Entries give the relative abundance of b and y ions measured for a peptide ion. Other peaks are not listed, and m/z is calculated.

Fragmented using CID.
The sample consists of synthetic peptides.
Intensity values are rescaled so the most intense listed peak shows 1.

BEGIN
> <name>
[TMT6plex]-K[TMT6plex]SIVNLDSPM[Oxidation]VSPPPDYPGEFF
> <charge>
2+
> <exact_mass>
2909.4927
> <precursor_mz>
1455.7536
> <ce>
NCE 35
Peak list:
587.428,"0.030" <b1>
596.271,"0.080" <y5>
674.460,"0.010" <b2>
759.335,"0.200" <y6>
787.544,"0.030" <b3>
829.981,"0.020" <b11^2>
873.497,"0.020" <b12^2>
886.613,"0.050" <b4>
971.415,"0.060" <y8>
1000.656,"0.090" <b5>
1068.467,"0.220" <y9>
1076.590,"0.060" <b16^2>
1113.740,"0.070" <b6>
1158.121,"0.070" <b17^2>
1165.520,"1.000" <y10>
1228.767,"0.580" <b7>
1235.159,"0.010" <b19^2>
1252.552,"0.160" <y11>
1299.680,"0.040" <b20^2>
1315.799,"0.180" <b8>
1373.214,"0.060" <b21^2>
1412.851,"0.010" <b9>
1559.887,"0.040" <b10>
1595.709,"0.080" <y14>
1658.955,"0.190" <b11>
1682.741,"0.150" <y15>
1745.987,"0.560" <b12>
1843.040,"0.020" <b13>
END

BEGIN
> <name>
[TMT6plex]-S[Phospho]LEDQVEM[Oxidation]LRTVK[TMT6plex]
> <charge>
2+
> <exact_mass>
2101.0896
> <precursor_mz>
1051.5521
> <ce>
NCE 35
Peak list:
376.276,"0.400" <y1>
397.169,"0.020" <b1>
475.344,"0.040" <y2>
496.810,"0.030" <y6^2>
561.331,"0.050" <y7^2>
576.392,"0.060" <y3>
610.865,"0.050" <y8^2>
639.295,"0.060" <b3>
674.895,"0.310" <y9^2>
732.493,"0.120" <y4>
754.322,"0.250" <b4>
796.929,"0.060" <y11^2>
814.384,"0.050" <b11^2>
845.577,"0.200" <y5>
853.471,"0.150" <y12^2>
863.918,"1.000" <b12^2>
882.381,"0.070" <b5>
981.449,"0.110" <b6>
992.612,"0.200" <y6>
1110.492,"0.070" <b7>
1121.655,"0.050" <y7>
1220.723,"0.050" <y8>
1257.527,"0.020" <b8>
1348.782,"0.300" <y9>
1370.611,"0.030" <b9>
1463.809,"0.060" <y10>
1526.712,"0.020" <b10>
1592.852,"0.040" <y11>
1705.936,"0.030" <y12>
1726.828,"0.070" <b12>
END

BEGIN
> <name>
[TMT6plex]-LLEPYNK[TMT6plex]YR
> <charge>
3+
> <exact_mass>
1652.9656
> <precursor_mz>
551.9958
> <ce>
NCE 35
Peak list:
175.119,"0.080" <y1>
338.182,"0.020" <y2>
343.254,"0.120" <b1>
405.245,"0.020" <y4^2>
456.338,"0.120" <b2>
486.777,"0.020" <y5^2>
535.303,"1.000" <y6^2>
585.381,"0.730" <b3>
599.825,"0.040" <y7^2>
656.367,"0.200" <y8^2>
658.903,"0.220" <b7^2>
682.434,"0.020" <b4>
740.434,"0.300" <b8^2>
809.483,"0.020" <y4>
845.497,"0.030" <b5>
1069.599,"0.030" <y6>
END

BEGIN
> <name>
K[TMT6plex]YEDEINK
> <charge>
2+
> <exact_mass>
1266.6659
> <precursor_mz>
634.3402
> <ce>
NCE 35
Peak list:
261.156,"0.090" <y2>
374.240,"0.410" <y3>
383.203,"0.010" <b4^2>
447.724,"0.030" <b5^2>
503.282,"0.110" <y4>
504.266,"0.150" <b6^2>
521.328,"1.000" <b2>
561.287,"0.040" <b7^2>
618.309,"0.250" <y5>
650.371,"0.020" <b3>
747.352,"0.860" <y6>
765.398,"0.220" <b4>
894.441,"0.180" <b5>
910.415,"0.010" <y7>
1007.525,"0.020" <b6>
END

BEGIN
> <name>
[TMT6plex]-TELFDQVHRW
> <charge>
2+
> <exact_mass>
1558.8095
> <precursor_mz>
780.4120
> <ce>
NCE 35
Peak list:
331.218,"0.060" <b1>
361.198,"0.040" <y2>
460.260,"0.160" <b2>
498.257,"0.080" <y3>
550.785,"0.020" <y8^2>
573.345,"0.110" <b3>
597.326,"0.050" <y4>
600.317,"0.060" <b8^2>
615.307,"0.030" <y9^2>
678.367,"0.650" <b9^2>
720.413,"0.120" <b4>
725.384,"0.940" <y5>
835.440,"1.000" <b5>
840.411,"0.070" <y6>
963.498,"0.130" <b6>
987.480,"0.180" <y7>
1062.567,"0.180" <b7>
1100.564,"0.170" <y8>
1199.626,"0.070" <b8>
1229.606,"0.070" <y9>
END

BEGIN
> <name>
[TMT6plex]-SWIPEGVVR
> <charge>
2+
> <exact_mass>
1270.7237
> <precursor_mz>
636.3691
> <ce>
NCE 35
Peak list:
317.202,"0.210" <b1>
430.277,"1.000" <y4>
503.282,"0.450" <b2>
559.320,"0.030" <y5>
616.366,"0.960" <b3>
656.373,"0.740" <y6>
713.418,"0.030" <b4>
769.457,"0.260" <y7>
842.461,"0.720" <b5>
899.482,"0.220" <b6>
955.536,"0.360" <y8>
998.551,"0.350" <b7>
1097.619,"0.310" <b8>
END

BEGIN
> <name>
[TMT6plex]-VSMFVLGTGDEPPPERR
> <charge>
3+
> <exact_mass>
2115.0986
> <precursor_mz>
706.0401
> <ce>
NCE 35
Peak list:
279.161,"0.030" <y4^2>
327.688,"0.140" <y5^2>
329.239,"0.030" <b1>
331.220,"0.130" <y2>
376.214,"1.000" <y6^2>
416.271,"0.020" <b2>
440.735,"0.310" <y7^2>
460.263,"0.020" <y3>
498.249,"0.040" <y8^2>
526.760,"0.020" <y9^2>
547.311,"0.030" <b3>
557.315,"0.080" <y4>
577.283,"0.070" <y10^2>
605.794,"0.030" <y11^2>
654.368,"0.050" <y5>
662.336,"0.020" <y12^2>
694.380,"0.150" <b4>
751.421,"0.070" <y6>
785.405,"0.020" <y14^2>
793.448,"0.170" <b5>
850.925,"0.010" <y15^2>
880.464,"0.020" <y7>
894.441,"0.100" <y16^2>
906.532,"0.170" <b6>
963.553,"0.050" <b7>
971.501,"0.180" <b16^2>
1064.601,"0.030" <b8>
1236.650,"0.340" <b10>
1365.692,"0.330" <b11>
1785.893,"0.010" <b15>
END

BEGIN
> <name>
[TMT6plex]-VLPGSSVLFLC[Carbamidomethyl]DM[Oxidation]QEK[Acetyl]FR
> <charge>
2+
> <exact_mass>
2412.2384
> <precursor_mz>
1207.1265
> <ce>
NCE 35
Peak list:
442.323,"1.000" <b2>
492.293,"0.192" <y3>
539.375,"0.030" <b3>
596.397,"0.081" <b4>
621.336,"0.071" <y4>
642.789,"0.010" <y9^2>
683.429,"0.131" <b5>
716.323,"0.020" <y10^2>
749.394,"0.091" <y5>
770.461,"0.252" <b6>
772.865,"0.050" <y11^2>
822.400,"0.020" <y12^2>
869.529,"0.414" <b7>
896.429,"0.505" <y6>
909.432,"0.010" <y14^2>
937.942,"0.020" <y15^2>
982.613,"0.616" <b8>
986.469,"0.222" <y16^2>
1011.456,"0.374" <y7>
1043.011,"0.192" <y17^2>
1046.536,"0.040" <b16^2>
1120.071,"0.020" <b17^2>
1129.682,"0.525" <b9>
1171.487,"0.273" <y8>
1242.766,"0.303" <b10>
1284.571,"0.232" <y9>
1402.797,"0.081" <b11>
1431.640,"0.283" <y10>
1517.823,"0.636" <b12>
1544.724,"0.182" <y11>
1643.792,"0.071" <y12>
1664.859,"0.020" <b13>
1730.824,"0.050" <y13>
1792.917,"0.020" <b14>
1817.856,"0.030" <y14>
1874.878,"0.040" <y15>
1921.960,"0.030" <b15>
1971.930,"0.424" <y16>
END